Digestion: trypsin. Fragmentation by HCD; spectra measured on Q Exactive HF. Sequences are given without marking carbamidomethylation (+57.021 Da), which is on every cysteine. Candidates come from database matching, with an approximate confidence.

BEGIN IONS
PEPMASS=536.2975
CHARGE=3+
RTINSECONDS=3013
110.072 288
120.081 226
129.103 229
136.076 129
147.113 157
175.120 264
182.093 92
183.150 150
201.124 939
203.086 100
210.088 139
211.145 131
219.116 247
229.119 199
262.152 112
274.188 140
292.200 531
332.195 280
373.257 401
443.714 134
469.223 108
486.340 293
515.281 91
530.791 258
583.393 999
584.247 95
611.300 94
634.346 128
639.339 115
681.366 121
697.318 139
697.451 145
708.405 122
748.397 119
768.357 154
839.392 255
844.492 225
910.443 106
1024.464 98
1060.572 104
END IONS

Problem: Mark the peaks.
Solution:
175.120	y1 +R
274.188	y2 +V
373.257	y3 +V
486.340	y4 +L
583.393	y5 +P
292.200	y5++
229.119	b2 +DI
584.247	b5 +AM(ox)H
768.357	b7 +IA
910.443	b9 +AA
681.366	y13-NH3++
201.124	a2
183.150	internal PL-CO
211.145	internal PL
469.223	internal IAM(ox)H
110.072	H immonium

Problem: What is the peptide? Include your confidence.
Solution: DIAM(ox)HIAAANPLVVR
Certainty: secure, 99%
Alternatives: nothing close

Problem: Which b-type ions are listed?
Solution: b2, b5, b7 and b9.

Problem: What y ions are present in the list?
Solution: y1, y2, y3, y4 and y5.

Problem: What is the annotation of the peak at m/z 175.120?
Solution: The ion at m/z 175.120 is y1, corresponding to the last residue (R), charge 1+.

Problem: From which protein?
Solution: Elongation factor Ts (tsf, A0ABT6TH80, Cohnella hashimotonis), residues 96 to 110.